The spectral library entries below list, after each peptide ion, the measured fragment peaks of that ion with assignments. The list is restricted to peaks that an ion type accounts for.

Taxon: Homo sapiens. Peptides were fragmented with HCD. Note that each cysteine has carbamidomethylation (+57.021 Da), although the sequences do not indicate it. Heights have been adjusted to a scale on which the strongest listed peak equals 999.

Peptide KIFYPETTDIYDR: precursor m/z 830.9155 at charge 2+
mz[102.056]=41 [immonium E]
mz[120.081]=54 [immonium F]
mz[136.076]=62 [immonium Y]
mz[175.119]=201 [y1]
mz[214.192]=68 [a2]
mz[224.176]=52 [b2-H2O]
mz[242.187]=79 [b2]
mz[261.160]=56 [int. IF]
mz[361.260]=45 [a3]
mz[371.245]=62 [b3-H2O]
mz[389.255]=70 [b3]
mz[524.324]=184 [a4]
mz[552.319]=134 [b4]
mz[555.260]=115 [y9(2+)]
mz[566.293]=146 [y4]
mz[883.416]=90 [y7]
mz[1012.460]=54 [y8]
mz[1109.512]=999 [y9]
mz[1272.575]=255 [y10]
mz[1419.644]=329 [y11]
mz[1532.731]=63 [y12]
Certainty: 99%

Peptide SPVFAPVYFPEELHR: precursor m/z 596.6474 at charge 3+
mz[110.072]=74 [immonium H]
mz[120.082]=631 [immonium F]
mz[136.077]=480 [immonium Y]
mz[157.098]=95 [a2]
mz[169.135]=233 [int. PV-CO]
mz[175.121]=104 [y1]
mz[185.093]=80 [b2]
mz[197.130]=255 [int. PV]
mz[251.151]=82 [int. LH]
mz[390.705]=228 [y6(2+)]
mz[502.270]=209 [b5]
mz[554.312]=98 [y4]
mz[683.356]=93 [y5]
mz[698.391]=108 [b7]
mz[780.404]=999 [y6]
mz[861.451]=71 [b8]
mz[1090.528]=192 [y8]
Certainty: 99%